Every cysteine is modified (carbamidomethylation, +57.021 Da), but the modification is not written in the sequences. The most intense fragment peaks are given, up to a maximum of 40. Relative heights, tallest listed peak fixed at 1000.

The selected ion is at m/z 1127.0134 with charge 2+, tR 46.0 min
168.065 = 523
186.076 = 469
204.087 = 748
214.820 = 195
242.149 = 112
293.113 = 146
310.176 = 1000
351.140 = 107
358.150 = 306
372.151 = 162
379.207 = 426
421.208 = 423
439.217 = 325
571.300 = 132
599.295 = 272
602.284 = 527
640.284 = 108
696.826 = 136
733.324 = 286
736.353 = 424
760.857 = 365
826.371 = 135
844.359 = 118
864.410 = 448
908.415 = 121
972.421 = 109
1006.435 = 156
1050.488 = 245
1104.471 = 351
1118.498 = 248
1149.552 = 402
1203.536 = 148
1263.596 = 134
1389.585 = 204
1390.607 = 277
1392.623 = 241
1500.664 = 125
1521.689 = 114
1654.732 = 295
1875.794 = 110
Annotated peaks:
310.176,y2
439.217,y3
602.284,y4
733.324,y5
1104.471,y8
1203.536,y9
1654.732,y12
1006.435,y15^2
242.149,b2
379.207,b3
599.295,b5
736.353,b6
864.410,b7
1050.488,b8
1149.552,b9
1263.596,b10
1392.623,b11
696.826,b11^2
760.857,b12^2
826.371,b13^2
972.421,b15^2
421.208,y3-H2O
844.359,y6-NH3
1500.664,y11-NH3
571.300,a5
1118.498,prec-NH3^2
293.113,int. YE
358.150,int. HGY
372.151,int. NEQ
Shortlist:
- IQHGYHQWVNEQMYEYK | 0.99
Elemental formula: C103H141N27O29S; Monoisotopic mass: 2252.0109 Da; Error: +0.6 ppm; Share of listed intensity explained: 73%; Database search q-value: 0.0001; Measured neutral mass: 2252.012 Da; Order taken from the database: I1-Q2, G4-Y5, Y16-K17

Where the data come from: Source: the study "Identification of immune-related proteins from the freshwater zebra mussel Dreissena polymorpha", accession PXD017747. The specimen is from Dreissena polymorpha. The study looks for immune proteins of the zebra mussel Dreissena polymorpha by exposing pooled hemolymph ex vivo for 4 h to the protozoan Cryptosporidium parvum or to RNA poly I:C (a virus mimic), against unexposed controls. Hemocytes and plasma were analysed separately by label-free shotgun proteomics, with five replicates per condition and compartment. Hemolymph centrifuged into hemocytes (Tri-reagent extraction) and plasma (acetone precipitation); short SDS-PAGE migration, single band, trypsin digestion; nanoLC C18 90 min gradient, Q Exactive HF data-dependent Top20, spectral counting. The protease here was trypsin. Acquisition instrument: Q Exactive HF.